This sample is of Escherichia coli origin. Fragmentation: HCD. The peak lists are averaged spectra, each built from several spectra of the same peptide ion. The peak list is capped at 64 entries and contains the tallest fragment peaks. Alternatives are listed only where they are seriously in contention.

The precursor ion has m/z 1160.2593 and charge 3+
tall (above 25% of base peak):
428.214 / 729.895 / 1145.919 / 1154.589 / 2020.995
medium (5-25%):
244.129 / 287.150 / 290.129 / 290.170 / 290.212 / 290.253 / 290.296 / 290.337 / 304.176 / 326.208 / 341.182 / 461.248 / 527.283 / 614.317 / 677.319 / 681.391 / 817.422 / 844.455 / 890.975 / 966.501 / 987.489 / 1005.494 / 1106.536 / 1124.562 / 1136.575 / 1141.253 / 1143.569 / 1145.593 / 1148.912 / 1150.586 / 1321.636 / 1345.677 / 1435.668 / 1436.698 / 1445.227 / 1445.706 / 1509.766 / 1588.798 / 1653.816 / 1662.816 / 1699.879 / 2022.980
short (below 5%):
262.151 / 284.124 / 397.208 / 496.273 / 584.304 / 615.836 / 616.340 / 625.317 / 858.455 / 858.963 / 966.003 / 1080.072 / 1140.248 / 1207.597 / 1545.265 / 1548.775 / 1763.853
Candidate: FRSSLGAIQNRLDSAVTNLNNTTTNLSEAQSR
Confidence in the match: 0.99
Could also be: none
PTMs: none
Calculated monoisotopic mass: 3477.7560 Da
Explained intensity: 50%
Labelled peaks:
  262.151 y(2)
  287.150 b(2)-NH3
  304.176 b(2)
  461.248 y(4)
  615.836 b(11)²⁺
  616.340 b(11)²⁺+i
  677.319 y(6)
  729.895 b(13)²⁺
  858.455 b(16)²⁺
  858.963 b(16)²⁺+i
  966.003 b(18)²⁺
  966.501 b(18)²⁺+i
  987.489 y(9)-H2O
  1005.494 y(9)
  1106.536 y(10)
  1136.575 b(21)²⁺
  1154.589 parent-NH3³⁺
  1207.597 y(11)
  1321.636 y(12)
  1435.668 y(13)
  1436.698 b(27)-NH3²⁺
  1445.227 b(27)²⁺
  1445.706 b(27)²⁺+i
  1509.766 b(28)²⁺
  1545.265 b(29)²⁺
  1548.775 y(14)
  1662.816 y(15)
  1763.853 y(16)
  2020.995 y(19)